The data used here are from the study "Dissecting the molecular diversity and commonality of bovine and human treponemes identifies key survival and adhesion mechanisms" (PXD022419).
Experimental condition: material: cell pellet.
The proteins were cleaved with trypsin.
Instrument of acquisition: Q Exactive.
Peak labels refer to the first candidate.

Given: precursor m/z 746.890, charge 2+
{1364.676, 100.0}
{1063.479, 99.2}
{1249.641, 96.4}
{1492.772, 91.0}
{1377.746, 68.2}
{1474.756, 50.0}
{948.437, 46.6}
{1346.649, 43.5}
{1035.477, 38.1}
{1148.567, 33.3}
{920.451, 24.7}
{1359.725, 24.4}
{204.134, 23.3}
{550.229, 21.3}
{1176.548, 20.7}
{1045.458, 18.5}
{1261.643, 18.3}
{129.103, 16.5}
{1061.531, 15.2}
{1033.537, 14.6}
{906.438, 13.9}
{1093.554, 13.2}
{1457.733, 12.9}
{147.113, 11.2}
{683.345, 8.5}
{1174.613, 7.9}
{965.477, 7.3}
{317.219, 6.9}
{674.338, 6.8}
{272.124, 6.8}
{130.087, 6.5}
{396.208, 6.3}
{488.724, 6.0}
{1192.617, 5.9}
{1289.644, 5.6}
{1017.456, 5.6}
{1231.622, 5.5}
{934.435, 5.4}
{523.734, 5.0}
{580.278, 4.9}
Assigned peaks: nothing assigned
Top hit: no peptide assigned